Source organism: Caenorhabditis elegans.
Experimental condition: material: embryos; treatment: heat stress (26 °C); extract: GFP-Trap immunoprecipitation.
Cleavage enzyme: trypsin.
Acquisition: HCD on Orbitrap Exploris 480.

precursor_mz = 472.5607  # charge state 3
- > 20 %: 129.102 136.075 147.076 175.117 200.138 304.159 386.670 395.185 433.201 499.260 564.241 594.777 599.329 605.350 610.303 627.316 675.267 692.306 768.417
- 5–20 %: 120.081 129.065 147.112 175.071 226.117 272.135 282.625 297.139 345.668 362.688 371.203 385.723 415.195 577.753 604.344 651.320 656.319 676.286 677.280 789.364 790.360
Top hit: NLRDQPQMEER, 99%
Elemental formula: C56H94N20O21S; Monoisotopic mass: 1414.6623 Da; Mass error: -1.4 ppm; Bond coverage: 9 of 10; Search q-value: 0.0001; From protein: Vitellogenin-6 (vit-6, P18948); Residues: 1626-1636; Neutral mass: 1414.660 Da
Annotation:
- 175.117: y1 +R
- 304.159: y2 +E
- 433.201: y3 +E
- 564.241: y4 +M
- 282.625: y4(2+)
- 692.306: y5 +Q
- 789.364: y6 +P
- 395.185: y6(2+)
- 594.777: y9(2+) +RDQ
- 651.320: y10(2+) +L
- 499.260: b4
- 627.316: b5 +Q
- 362.688: b6(2+) +P
- 415.195: y3-H2O
- 675.267: y5-NH3
- 386.670: y6-NH3(2+)
- 610.303: b5-NH3
- 200.138: a2
- 226.117: internal QP
- 272.135: internal RD